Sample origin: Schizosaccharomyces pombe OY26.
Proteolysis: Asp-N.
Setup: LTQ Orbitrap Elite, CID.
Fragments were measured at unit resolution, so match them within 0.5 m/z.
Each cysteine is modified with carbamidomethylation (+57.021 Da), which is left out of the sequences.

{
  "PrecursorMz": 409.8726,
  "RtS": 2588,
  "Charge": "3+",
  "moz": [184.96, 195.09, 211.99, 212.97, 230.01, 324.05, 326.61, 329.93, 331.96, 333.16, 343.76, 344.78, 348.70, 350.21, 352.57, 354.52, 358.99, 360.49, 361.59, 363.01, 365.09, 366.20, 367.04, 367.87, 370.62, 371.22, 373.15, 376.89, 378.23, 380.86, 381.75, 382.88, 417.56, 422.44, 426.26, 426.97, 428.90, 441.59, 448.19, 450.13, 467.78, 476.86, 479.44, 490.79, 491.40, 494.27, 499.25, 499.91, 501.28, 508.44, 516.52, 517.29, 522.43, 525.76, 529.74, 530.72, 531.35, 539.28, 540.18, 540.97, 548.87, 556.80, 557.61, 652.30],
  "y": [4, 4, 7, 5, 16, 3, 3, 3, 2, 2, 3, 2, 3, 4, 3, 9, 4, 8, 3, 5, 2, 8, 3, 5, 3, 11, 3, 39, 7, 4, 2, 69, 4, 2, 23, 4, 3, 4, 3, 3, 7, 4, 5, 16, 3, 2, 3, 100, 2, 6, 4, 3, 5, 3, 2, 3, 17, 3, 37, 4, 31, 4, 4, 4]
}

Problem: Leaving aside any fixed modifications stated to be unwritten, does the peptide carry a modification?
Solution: Yes, specifically oxidation on M10.

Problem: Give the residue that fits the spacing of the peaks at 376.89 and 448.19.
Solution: A gap of 71.30 fits alanine (A), residue mass 71.04.

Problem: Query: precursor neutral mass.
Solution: M = (m/z − 1.00728) × 3 = 1226.596 Da.

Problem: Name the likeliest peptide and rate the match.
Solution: DNFAKGTKSM(+15.99)L [near certain, 99%]

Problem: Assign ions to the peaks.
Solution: 494.27 = y4, 652.30 = y6 +GT, 426.26 = y8²⁺ +AK, 499.91 = y9²⁺ +F, 230.01 = b2 +DN, 376.89 = b3 +F, 448.19 = b4 +A, 548.87 = b10²⁺, 490.79 = y9-H2O²⁺

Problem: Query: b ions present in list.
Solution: b2, b3, b4 and b10.

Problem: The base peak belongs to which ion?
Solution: Peak at m/z 499.91, assigned y9²⁺: the last 9 residues (FAKGTKSML), charge 2+.

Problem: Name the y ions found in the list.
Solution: y4, y6, y8 and y9.

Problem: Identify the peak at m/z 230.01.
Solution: The ion b2 gives the peak at m/z 230.01; it corresponds to the first 2 residues (DN), charge 1+.